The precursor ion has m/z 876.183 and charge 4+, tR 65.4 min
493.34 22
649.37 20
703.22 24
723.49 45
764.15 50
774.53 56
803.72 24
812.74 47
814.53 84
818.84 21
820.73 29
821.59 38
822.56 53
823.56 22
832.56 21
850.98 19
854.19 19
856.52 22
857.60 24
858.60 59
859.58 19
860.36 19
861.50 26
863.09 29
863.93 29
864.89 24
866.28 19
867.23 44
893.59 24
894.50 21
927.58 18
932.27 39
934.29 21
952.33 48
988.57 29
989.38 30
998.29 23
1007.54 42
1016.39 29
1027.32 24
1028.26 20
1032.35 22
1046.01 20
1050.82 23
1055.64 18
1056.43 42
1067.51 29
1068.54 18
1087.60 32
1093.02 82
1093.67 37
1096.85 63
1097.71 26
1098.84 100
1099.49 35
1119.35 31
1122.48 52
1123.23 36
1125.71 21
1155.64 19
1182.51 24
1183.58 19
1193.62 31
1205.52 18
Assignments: y4 (493.34), b6 (649.37), y6 (723.49), b14++ (764.15), y21+++ (812.74), b15++ (820.73), b8 (821.59), y7 (822.56), y7 isotope (823.56), y22+++ (850.98), y8 (893.59), y16++ (932.27), b17++ (934.29), y17++ (988.57), b18++ (998.29), y9 (1007.54), y18++ (1046.01), b10 (1067.51), b10 isotope (1068.54), y19++ (1096.85), y29+++ (1098.84), y30+++ (1122.48), b11 (1182.51), b11 isotope (1183.58), y10 (1193.62)
Suggested sequence: HAQALQTAMDDKTDILNKEGQWNAVTEAFQK - confident
Mods: none | Chemical formula: C151H237N43O51S | Neutral mass: 3500.703 Da | Stretches of unproven order: Q3-Q6, T7-A8, L16-N17, E19-Q21, T26-E27, A28-K31

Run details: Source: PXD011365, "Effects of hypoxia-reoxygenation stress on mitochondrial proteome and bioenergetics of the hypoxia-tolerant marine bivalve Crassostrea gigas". The origin of the sample is Magallana gigas. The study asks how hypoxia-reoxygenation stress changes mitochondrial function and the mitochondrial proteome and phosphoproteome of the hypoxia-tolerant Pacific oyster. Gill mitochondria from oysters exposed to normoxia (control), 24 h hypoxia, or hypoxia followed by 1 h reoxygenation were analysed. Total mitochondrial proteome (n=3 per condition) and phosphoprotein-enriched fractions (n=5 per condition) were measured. Recorded for this sample: material: gill mitochondria. Digestion of the proteins employed trypsin. Fragment ions were generated by CID. Fragment masses are of low resolution, good to about 0.5 m/z.